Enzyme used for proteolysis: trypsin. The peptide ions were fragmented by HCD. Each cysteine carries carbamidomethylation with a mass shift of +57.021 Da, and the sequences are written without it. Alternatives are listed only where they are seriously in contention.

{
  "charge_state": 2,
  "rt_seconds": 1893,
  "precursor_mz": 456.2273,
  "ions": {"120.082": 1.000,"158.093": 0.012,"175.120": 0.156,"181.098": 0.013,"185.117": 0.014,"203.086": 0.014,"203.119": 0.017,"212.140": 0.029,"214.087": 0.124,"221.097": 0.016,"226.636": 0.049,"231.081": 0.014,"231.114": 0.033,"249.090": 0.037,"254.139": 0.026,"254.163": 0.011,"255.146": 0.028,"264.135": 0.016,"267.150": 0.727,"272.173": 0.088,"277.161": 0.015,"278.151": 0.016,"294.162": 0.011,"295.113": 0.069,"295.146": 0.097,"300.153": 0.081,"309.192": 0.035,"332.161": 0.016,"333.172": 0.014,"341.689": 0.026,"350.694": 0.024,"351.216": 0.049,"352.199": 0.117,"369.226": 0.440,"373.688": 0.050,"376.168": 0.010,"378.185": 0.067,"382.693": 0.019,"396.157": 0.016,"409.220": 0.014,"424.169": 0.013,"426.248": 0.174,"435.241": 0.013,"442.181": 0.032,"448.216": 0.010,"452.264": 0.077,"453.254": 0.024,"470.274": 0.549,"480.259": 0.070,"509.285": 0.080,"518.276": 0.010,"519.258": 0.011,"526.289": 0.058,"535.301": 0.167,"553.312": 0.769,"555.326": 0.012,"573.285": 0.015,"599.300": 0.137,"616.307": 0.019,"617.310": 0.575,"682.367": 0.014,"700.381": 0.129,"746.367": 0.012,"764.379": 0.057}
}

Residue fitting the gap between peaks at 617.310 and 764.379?
Subtraction gives 147.069, which matches the residue mass of phenylalanine (F) (147.068).

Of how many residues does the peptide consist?
The peptide is 7 residues long.

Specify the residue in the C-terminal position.
Arginine, i.e. R.

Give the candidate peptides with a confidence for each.
1) FFM(ox)TPPR, 99%

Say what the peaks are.
Imm-F (120.082); y1-NH3 (158.093); y1 (175.120); internal M(ox)T-CO (221.097); y4-H2O²⁺ (226.636); internal M(ox)T-H2O (231.081); internal M(ox)T (249.090); y2-H2O (254.163); y2-NH3 (255.146); a2 (267.150); y2 (272.173); internal FM(ox) (295.113); b2 (295.146); y5-H2O²⁺ (300.153); y6-CH4SO²⁺ (350.694); y3-H2O (351.216); y3-NH3 (352.199); y3 (369.226); y6-H2O²⁺ (373.688); b3-CH4SO (378.185); y6²⁺ (382.693); internal FM(ox)T (396.157); b3-H2O (424.169); b3 (442.181); y4-H2O (452.264); y4 (470.274); y5-CH4SO (553.312); y5-H2O (599.300); y5 (617.310); y6-CH4SO (700.381); y6-H2O (746.367); y6 (764.379)

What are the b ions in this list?
b2 and b3.

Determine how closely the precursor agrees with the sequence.
The m/z calculates to 456.2258, so the error is +3.2 ppm.

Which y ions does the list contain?
y1, y2, y3, y4, y5 and y6.